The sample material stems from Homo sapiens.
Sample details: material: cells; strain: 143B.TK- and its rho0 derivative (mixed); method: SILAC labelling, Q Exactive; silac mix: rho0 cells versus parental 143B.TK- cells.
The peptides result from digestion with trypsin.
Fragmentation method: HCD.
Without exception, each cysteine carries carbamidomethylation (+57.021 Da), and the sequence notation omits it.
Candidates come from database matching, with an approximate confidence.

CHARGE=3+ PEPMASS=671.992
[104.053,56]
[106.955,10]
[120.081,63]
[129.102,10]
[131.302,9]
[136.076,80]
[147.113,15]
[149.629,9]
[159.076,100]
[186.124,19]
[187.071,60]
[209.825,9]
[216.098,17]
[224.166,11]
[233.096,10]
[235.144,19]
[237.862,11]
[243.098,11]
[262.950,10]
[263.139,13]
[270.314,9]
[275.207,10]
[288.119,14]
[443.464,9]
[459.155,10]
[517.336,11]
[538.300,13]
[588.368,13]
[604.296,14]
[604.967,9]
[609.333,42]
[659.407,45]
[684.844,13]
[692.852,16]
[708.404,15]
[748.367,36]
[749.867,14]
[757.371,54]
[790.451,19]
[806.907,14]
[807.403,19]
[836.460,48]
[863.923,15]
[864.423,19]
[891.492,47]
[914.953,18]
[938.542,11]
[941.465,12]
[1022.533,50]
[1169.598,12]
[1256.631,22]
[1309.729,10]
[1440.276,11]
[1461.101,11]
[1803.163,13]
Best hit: N(deam)ATNVEQSFMTMAAEIKK [0.98]
Molecular formula: C85H140N22O30S2
Share of listed intensity explained: 61%
Cleavages seen: 15 of 17
Organism: Homo sapiens
Order taken from the database: N1-A2, E15-I16
Peak assignments: 159.076 -> a2 | 120.081 -> immonium F | 187.071 -> b2 | 104.053 -> immonium M | 757.371 -> y13(2+) | 1022.533 -> y9 | 891.492 -> y8 | 659.407 -> y6 | 748.367 -> y13-18(2+) | 1256.631 -> y11 | 790.451 -> y7 | 864.423 -> y15(2+) isotope | 807.403 -> y14(2+) isotope | 216.098 -> int(TN) | 692.852 -> y12(2+) | 863.923 -> y15(2+) | 147.113 -> y1 | 288.119 -> b3 | 806.907 -> y14(2+) | 588.368 -> y5 | 1169.598 -> y10 | 941.465 -> y17-17(2+) | 517.336 -> y4 | 233.096 -> int(MT) | 129.102 -> y1-18 | 275.207 -> y2